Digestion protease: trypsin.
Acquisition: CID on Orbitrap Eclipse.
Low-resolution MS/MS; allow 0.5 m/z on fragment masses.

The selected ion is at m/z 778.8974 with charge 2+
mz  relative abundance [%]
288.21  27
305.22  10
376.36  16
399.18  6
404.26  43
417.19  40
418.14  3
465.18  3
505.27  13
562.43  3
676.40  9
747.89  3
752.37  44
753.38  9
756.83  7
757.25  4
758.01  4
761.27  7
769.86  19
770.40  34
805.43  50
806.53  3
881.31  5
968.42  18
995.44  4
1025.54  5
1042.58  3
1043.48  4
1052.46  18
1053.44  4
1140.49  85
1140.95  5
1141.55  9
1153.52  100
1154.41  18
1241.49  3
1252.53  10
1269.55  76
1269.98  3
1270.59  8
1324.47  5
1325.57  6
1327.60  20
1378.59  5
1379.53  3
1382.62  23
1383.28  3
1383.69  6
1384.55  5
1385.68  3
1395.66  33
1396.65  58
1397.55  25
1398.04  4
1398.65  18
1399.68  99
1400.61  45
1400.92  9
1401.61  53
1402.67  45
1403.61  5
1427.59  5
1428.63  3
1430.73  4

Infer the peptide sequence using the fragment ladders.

Precursor m/z 778.8974, charge 2+, neutral mass 1555.780 Da.

Take water plus a proton (19.018) as the start and read the y series from the C-terminus:
y2 288.21: +269.19 = a gap that fits L/I + R (order open)
y3 417.19: +128.98 = E
y 752.37: +335.18 = a gap of unknown composition
y 881.31: +128.94 = E
y 995.44: +114.13 = N
y 1052.46: +57.02 = G
y 1153.52: +101.06 = T
How far from the last y ion to MH+? 403.27 = V with the terminal +304.21

For the b series, read from the N-terminus and start from a proton (1.007):
b1 404.26: +403.25 = V with the terminal +304.21
b2 505.27: +101.01 = T
b3 562.43: +57.16 = G
b4 676.40: +113.97 = N
b5 805.43: +129.03 = E
b6 968.42: +162.99 = Y
b7 1025.54: +57.12 = G
b8 1140.49: +114.95 = D
b9 1269.55: +129.06 = E
b10 1382.62: +113.07 = L/I
What remains between the final b ion and the whole peptide (MH+, less water)? 156.16 = R

Assigned peptide (+304.21)-VTGNEYGDEIR, theoretical mass 1555.780 Da. The steps do not tell L from I, so the letters chosen there are not shown by the ladders.

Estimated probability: 99%
Interpreted peaks: 288.21 is y2, 417.19 is y3, 752.37 is y6, 881.31 is y7, 995.44 is y8, 1052.46 is y9, 1153.52 is y10, 404.26 is b1, 505.27 is b2, 562.43 is b3, 676.40 is b4, 805.43 is b5, 968.42 is b6, 1025.54 is b7, 1140.49 is b8, 1269.55 is b9, 1382.62 is b10, 399.18 is y3-18, 1252.53 is b9-17, 376.36 is a1, 1241.49 is a9, 769.86 is p-18(2+), 418.14 is y3 13C, 753.38 is y6 13C, 806.53 is b5 13C, 1053.44 is y9 13C, 1154.41 is y10 13C